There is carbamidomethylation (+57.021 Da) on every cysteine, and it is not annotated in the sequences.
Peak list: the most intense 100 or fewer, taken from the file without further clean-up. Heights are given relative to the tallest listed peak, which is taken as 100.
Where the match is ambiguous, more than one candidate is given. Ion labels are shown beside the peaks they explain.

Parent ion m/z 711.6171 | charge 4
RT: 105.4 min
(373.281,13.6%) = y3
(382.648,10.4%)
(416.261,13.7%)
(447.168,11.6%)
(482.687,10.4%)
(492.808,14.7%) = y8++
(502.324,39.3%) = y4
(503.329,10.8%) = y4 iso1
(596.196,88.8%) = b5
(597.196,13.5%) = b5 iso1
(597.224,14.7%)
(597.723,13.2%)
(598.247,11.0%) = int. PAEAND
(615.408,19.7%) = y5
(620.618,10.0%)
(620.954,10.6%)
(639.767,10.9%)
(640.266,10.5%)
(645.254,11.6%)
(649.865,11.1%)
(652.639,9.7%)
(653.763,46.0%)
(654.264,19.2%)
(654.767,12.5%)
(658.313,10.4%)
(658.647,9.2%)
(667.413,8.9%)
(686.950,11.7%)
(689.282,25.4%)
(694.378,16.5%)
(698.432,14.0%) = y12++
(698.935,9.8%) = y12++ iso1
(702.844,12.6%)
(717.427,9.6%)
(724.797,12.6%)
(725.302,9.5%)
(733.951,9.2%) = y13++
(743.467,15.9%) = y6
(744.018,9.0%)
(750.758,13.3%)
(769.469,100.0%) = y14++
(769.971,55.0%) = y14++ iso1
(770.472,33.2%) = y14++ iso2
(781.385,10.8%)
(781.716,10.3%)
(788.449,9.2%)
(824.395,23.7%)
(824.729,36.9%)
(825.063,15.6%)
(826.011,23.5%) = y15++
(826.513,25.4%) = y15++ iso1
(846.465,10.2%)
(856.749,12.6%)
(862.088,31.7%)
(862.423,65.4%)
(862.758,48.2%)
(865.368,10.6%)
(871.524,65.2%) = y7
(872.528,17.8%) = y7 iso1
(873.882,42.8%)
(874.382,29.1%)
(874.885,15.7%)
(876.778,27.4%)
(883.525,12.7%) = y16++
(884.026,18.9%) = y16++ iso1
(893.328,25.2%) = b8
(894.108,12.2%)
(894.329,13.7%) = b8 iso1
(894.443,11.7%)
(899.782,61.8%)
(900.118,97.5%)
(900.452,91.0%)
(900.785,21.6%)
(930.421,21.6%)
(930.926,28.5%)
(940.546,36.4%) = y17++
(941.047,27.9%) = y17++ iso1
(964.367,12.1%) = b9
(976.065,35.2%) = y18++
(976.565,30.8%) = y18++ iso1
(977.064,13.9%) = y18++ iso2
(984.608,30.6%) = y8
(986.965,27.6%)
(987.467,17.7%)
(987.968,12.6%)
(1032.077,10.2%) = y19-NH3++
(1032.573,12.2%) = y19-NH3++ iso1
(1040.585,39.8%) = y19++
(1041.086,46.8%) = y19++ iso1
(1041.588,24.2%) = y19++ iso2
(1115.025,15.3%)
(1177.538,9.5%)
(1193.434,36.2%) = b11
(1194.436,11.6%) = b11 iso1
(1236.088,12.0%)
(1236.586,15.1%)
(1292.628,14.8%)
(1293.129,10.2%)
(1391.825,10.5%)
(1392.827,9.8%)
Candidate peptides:
1. ACGFCPAEANDIAAINALIQQIELLK (confidence 99%)
Mods: only the fixed ones | Monoisotopic mass: 2842.4357 Da | Mass error: +1.2 ppm | Intensity explained: 44% | Backbone bonds with an ion: 15 of 25 | Observed mass: 2842.439 Da | Stretches of unproven order: A1-C5, P6-A7, I15-L18, L24-K26
Probably co-isolated: GFDEQETTVAVAR [z=2] - y4 416.261, y7 717.427, y8 846.465, b11 1177.538

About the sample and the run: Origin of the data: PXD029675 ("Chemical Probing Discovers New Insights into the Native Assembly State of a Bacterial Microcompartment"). Sample species: Salmonella enterica subsp. enterica serovar Typhimurium str. LT2. Experimental condition: strain: LT2; treatment: DSSO cross-linker. The protease here was trypsin. Which instrument and fragmentation? Orbitrap Fusion Lumos and CID.